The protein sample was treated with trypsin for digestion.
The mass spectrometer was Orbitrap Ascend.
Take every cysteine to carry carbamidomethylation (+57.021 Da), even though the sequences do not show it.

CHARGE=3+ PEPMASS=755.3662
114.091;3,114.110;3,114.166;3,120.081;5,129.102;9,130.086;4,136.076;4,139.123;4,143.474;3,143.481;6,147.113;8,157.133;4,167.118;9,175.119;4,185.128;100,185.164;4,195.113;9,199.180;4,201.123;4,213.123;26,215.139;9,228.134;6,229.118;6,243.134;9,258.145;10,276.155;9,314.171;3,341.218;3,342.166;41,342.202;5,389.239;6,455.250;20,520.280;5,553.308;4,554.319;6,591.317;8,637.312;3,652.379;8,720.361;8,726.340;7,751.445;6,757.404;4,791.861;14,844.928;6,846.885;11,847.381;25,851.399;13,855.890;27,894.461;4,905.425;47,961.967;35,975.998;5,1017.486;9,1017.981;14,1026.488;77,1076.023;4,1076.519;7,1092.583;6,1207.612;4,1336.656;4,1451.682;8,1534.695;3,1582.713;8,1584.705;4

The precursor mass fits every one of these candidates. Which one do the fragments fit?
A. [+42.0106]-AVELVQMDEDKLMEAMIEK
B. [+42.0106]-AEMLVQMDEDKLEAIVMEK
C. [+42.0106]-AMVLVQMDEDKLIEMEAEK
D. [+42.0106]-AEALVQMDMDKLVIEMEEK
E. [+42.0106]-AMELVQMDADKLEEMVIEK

Chosen: A ([+42.0106]-AVELVQMDEDKLMEAMIEK).

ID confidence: 85%
Explained peaks: 147.113 (y1), 276.155 (y2), 389.239 (y3), 520.280 (y4), 591.317 (y5), 720.361 (y6), 851.399 (y7), 1092.583 (y9), 1207.612 (y10), 1336.656 (y11), 1451.682 (y12), 726.340 (y12^2), 1582.713 (y13), 791.861 (y13^2), 855.890 (y14^2), 905.425 (y15^2), 961.967 (y16^2), 1026.488 (y17^2), 1076.023 (y18^2), 213.123 (b2), 342.166 (b3), 455.250 (b4), 554.319 (b5), 129.102 (y1-H2O), 130.086 (y1-NH3), 258.145 (y2-H2O), 846.885 (y14-H2O^2), 847.381 (y14-NH3^2), 1017.486 (y17-H2O^2), 1017.981 (y17-NH3^2), 195.113 (b2-H2O), 185.128 (a2), 314.171 (a3), 201.123 (int VE-CO), 215.139 (int EL-CO), 228.134 (int VQ), 229.118 (int VE), 243.134 (int EL), 341.218 (int LVQ), 342.202 (int VEL), 1076.519 (y18^2+i)